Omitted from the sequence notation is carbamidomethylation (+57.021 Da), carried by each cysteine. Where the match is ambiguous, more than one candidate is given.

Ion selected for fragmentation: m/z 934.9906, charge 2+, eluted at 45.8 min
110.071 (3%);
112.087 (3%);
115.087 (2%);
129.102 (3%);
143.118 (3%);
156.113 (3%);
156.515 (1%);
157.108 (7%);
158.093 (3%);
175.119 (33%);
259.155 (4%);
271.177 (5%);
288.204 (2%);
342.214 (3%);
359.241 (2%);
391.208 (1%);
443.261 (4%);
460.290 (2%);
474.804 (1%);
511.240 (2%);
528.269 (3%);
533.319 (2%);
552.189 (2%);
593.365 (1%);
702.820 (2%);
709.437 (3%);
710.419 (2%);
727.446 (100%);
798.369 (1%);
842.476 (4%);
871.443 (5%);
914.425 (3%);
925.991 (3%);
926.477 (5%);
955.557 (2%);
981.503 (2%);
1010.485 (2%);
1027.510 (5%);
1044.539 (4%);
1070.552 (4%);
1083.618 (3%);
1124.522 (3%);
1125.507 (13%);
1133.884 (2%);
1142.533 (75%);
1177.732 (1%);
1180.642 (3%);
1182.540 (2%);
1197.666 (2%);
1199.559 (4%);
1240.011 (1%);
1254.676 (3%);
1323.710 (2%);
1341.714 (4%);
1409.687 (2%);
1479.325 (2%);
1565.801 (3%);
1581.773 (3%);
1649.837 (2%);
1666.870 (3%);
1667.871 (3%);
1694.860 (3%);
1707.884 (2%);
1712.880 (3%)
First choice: RFSHSGNQLDGPITALR [confident, 99%]
PTMs: none
Molecular formula: C80H129N27O25
Precursor mass error: +0.7 ppm
Explained intensity: 87%
Bonds covered: 15 of 16
Protein match: Zymogen granule membrane protein 16 (ZG16, O60844)
Position in protein: 37-53
Taxon: Homo sapiens
Fragment annotation: 175.119 [y1 +R] | 288.204 [y2 +L] | 359.241 [y3 +A] | 460.290 [y4 +T] | 727.446 [y7 +GPI] | 842.476 [y8 +D] | 955.557 [y9 +L] | 1083.618 [y10 +Q] | 1197.666 [y11 +N] | 1254.676 [y12 +G] | 1341.714 [y13 +S] | 1565.801 [y15 +SH] | 1712.880 [y16 +F] | 391.208 [b3 +RFS] | 528.269 [b4 +H] | 914.425 [b8] | 1027.510 [b9 +L] | 1142.533 [b10 +D] | 1199.559 [b11 +G] | 1409.687 [b13 +PI] | 1581.773 [b15 +TA] | 1694.860 [b16 +L] | 157.108 [y1-H2O] | 158.093 [y1-NH3] | 271.177 [y2-NH3] | 342.214 [y3-NH3] | 443.261 [y4-NH3] | 709.437 [y7-H2O] | 710.419 [y7-NH3] | 1180.642 [y11-NH3] | 1323.710 [y13-H2O] | 511.240 [b4-NH3] | 1010.485 [b9-NH3] | 1124.522 [b10-H2O] | 1125.507 [b10-NH3] | 1182.540 [b11-NH3] | 1666.870 [a16] | 925.991 [p-H2O(2+)] | 926.477 [p-NH3(2+)] | 110.071 [imm H] | 112.087 [imm R-NH3] | 1667.871 [a16 isotope]

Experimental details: The material is from Homo sapiens. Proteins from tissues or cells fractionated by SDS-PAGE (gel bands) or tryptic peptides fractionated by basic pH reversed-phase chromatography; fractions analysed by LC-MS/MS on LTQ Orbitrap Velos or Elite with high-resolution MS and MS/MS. Experimental condition: clinical group: histologically normal; time: adult; material: rectum; extract: basic reversed-phase peptide fractionation; method: basic reversed-phase fractionation, LTQ Orbitrap Elite; fraction: 14. Digestion: trypsin. The data were collected using HCD fragmentation.